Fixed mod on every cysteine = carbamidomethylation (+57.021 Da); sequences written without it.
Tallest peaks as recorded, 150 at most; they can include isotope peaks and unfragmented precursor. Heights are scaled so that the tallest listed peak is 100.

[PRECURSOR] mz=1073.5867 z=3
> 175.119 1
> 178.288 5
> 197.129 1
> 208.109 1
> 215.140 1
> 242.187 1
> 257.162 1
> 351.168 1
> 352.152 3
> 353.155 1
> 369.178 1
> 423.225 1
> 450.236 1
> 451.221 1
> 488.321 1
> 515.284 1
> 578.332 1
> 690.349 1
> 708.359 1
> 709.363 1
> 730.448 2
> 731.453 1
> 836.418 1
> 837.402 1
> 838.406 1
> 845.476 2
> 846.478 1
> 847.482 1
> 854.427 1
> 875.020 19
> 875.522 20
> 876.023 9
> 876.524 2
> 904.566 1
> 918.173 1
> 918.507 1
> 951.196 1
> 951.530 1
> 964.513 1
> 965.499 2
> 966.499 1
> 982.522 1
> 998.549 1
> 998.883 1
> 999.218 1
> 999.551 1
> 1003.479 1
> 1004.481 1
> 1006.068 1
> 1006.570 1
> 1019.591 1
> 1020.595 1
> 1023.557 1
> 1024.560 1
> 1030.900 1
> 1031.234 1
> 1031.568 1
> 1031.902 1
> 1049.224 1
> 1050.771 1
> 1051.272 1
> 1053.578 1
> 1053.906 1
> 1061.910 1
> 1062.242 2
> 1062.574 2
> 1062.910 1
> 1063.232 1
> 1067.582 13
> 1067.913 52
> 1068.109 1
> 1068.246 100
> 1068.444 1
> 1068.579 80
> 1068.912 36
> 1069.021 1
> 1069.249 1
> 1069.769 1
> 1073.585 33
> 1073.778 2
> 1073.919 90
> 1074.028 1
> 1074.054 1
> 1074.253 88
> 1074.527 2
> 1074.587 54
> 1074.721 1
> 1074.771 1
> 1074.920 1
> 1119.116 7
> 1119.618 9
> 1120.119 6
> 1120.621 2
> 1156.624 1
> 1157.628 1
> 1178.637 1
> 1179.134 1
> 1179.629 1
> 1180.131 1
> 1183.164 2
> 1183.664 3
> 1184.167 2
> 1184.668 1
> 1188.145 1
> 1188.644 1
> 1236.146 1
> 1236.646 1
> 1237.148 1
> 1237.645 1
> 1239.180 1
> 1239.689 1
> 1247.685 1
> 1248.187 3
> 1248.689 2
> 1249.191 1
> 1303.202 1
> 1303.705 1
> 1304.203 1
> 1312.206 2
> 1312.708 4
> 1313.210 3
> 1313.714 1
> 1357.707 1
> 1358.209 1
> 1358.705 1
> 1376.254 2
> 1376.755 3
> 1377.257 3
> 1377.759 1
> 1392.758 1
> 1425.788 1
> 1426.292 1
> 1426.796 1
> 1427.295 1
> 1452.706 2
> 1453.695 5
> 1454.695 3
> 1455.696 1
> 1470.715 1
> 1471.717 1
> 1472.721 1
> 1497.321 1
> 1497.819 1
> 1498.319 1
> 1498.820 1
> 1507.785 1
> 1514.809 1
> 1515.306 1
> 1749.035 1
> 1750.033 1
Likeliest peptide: QPE[+14.0157]VKEEKPEFDPILLRPVDDLELTVR, 90%
PTMs: methylation on E3
Chemical formula: C145H236N36O46
Theoretical neutral mass: 3217.7234 Da
Mass error: +4.6 ppm
Cleavages seen: 15 of 26
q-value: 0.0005
Protein match: DNA-directed RNA polymerase subunit alpha (rpoA, P0A7Z6)
Species: Escherichia coli
Observed mass: 3217.738 Da
Peaks accounted for: 175.119 is y1, 488.321 is y4, 730.448 is y6, 845.476 is y7, 1156.624 is y10, 1749.035 is y15, 875.020 is y15++, 1006.068 is y17++, 1119.116 is y19++, 1183.164 is y20++, 1247.685 is y21++, 1312.206 is y22++, 1376.254 is y23++, 1497.321 is y25++, 998.549 is y25+++, 1030.900 is y26+++, 369.178 is b3, 854.427 is b7, 982.522 is b8, 1470.715 is b12, 257.162 is y2-NH3, 1239.180 is y21-NH3++, 1303.202 is y22-H2O++, 208.109 is b2-H2O, 351.168 is b3-H2O, 352.152 is b3-NH3, 450.236 is b4-H2O, 451.221 is b4-NH3, 578.332 is b5-H2O, 708.359 is b6-NH3, 836.418 is b7-H2O, 837.402 is b7-NH3, 964.513 is b8-H2O, 965.499 is b8-NH3, 1452.706 is b12-H2O, 1453.695 is b12-NH3, 1023.557 is b17-NH3++, 1178.637 is b20-H2O++, 1236.146 is b21-H2O++, 1236.646 is b21-NH3++, 1357.707 is b23-NH3++, 1067.582 is p-H2O+++, 1067.913 is p-NH3+++, 1073.585 is p+++, 197.129 is internal PV, 215.140 is internal LT, 515.284 is internal KEEK, 353.155 is b3-NH3 isotope, 709.363 is b6-NH3 isotope, 731.453 is y6 isotope, 838.406 is b7-NH3 isotope, 846.478 is y7 isotope, 847.482 is y7 2nd isotope, 875.522 is y15++ isotope, 876.023 is y15++ 2nd isotope, 876.524 is y15++ 3rd isotope, 966.499 is b8-NH3 isotope, 998.883 is y25+++ isotope, 999.218 is y25+++ 2nd isotope, 999.551 is y25+++ 3rd isotope, 1006.570 is y17++ isotope, 1031.234 is y26+++ isotope, 1031.568 is y26+++ 2nd isotope, 1031.902 is y26+++ 3rd isotope, 1068.246 is p-NH3+++ isotope, 1068.579 is p-NH3+++ 2nd isotope, 1068.912 is p-NH3+++ 3rd isotope, 1073.919 is p+++ isotope, 1074.253 is p+++ 2nd isotope, 1074.587 is p+++ 3rd isotope, 1119.618 is y19++ isotope, 1120.119 is y19++ 2nd isotope, 1120.621 is y19++ 3rd isotope, 1157.628 is y10 isotope, 1179.134 is b20-H2O++ isotope, 1179.629 is b20-H2O++ 2nd isotope, 1180.131 is b20-H2O++ 3rd isotope, 1183.664 is y20++ isotope, 1184.167 is y20++ 2nd isotope, 1184.668 is y20++ 3rd isotope, 1237.148 is b21-NH3++ isotope, 1237.645 is b21-NH3++ 2nd isotope, 1239.689 is y21-NH3++ isotope, 1248.187 is y21++ isotope, 1248.689 is y21++ 2nd isotope, 1249.191 is y21++ 3rd isotope, 1303.705 is y22-H2O++ isotope, 1304.203 is y22-H2O++ 2nd isotope, 1312.708 is y22++ isotope, 1313.210 is y22++ 2nd isotope, 1313.714 is y22++ 3rd isotope, 1358.209 is b23-NH3++ isotope, 1358.705 is b23-NH3++ 2nd isotope, 1376.755 is y23++ isotope, 1377.257 is y23++ 2nd isotope, 1377.759 is y23++ 3rd isotope, 1454.695 is b12-NH3 isotope, 1455.696 is b12-NH3 2nd isotope, 1471.717 is b12 isotope, 1472.721 is b12 2nd isotope, 1497.819 is y25++ isotope, 1498.319 is y25++ 2nd isotope, 1498.820 is y25++ 3rd isotope, 1750.033 is y15 isotope

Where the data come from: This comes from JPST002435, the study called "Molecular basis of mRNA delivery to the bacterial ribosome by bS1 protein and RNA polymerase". The analysed material came from Escherichia coli. Recorded for this sample: fraction: peptide SEC fraction 5. The proteins had been digested by trypsin. Which instrument and fragmentation? Orbitrap Fusion Lumos and HCD.